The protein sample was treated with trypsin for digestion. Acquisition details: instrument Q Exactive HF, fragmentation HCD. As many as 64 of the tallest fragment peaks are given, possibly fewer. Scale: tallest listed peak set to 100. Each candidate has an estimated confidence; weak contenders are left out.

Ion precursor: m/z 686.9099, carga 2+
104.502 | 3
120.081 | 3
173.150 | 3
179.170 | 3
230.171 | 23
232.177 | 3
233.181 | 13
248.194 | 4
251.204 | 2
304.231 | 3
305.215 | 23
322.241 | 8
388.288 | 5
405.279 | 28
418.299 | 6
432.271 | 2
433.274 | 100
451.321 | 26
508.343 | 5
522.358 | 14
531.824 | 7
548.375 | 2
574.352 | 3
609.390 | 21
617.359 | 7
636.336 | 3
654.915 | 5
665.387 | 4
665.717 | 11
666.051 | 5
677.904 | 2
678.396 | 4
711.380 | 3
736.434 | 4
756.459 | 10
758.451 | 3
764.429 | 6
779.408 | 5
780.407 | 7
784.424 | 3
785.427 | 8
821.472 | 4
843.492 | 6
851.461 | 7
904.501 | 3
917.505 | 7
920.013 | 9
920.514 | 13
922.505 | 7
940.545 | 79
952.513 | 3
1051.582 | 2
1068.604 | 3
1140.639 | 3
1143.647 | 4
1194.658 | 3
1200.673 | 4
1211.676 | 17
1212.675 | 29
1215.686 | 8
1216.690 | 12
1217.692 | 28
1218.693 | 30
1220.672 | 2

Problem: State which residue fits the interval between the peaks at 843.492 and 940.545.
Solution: Subtraction gives 97.053, which matches the residue mass of proline (P) (97.053).

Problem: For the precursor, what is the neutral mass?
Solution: Using (m/z − 1.00728) × 2, the mass is 1371.805 Da.

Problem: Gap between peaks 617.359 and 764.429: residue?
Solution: The match is phenylalanine (F): gap 147.070, residue mass 147.068.

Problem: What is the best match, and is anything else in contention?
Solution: [TMTpro]-QPSFSAK[TMTpro] (99%)

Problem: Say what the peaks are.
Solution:
m/z 451.321: y1
m/z 522.358: y2
m/z 609.390: y3
m/z 756.459: y4
m/z 843.492: y5
m/z 940.545: y6
m/z 433.274: b1
m/z 617.359: b3
m/z 764.429: b4
m/z 851.461: b5
m/z 922.505: b6
m/z 405.279: a1
m/z 736.434: a4
m/z 677.904: p-H2O++
m/z 678.396: p-NH3++
m/z 120.081: immonium F
m/z 305.215: cleaved tag

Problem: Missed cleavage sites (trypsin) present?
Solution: None.

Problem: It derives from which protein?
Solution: Securin (PTTG1, O95997), residues 85 to 91 (other genes whose proteins hold it: 2).